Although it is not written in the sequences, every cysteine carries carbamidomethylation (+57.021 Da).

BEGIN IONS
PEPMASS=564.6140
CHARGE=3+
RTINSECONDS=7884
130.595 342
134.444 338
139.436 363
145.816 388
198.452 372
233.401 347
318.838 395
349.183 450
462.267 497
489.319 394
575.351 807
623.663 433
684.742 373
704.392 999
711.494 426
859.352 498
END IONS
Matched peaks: 349.183: y3 | 462.267: y4 | 575.351: y5 | 704.392: y6
Interpretation: GAGTDEACLIEILSSR [0.90]
Mods: only the fixed ones | Elemental formula: C69H118N20O27S | Precursor error: +0.3 ppm | Matched intensity: 37% | Cleavages seen: 4 of 15 | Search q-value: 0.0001 | Neutral mass: 1690.820 Da | Residues whose order the peaks leave open: G1-I10, S14-R16

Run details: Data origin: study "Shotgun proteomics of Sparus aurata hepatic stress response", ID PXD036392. The sample is from Sparus aurata. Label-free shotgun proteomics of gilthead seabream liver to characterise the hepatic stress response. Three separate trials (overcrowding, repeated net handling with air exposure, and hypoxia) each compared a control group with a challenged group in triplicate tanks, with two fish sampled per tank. Recorded for this sample: material: liver; trial: net handling; time: 45 days. Digestion was done with trypsin. Spectrometer: Q Exactive.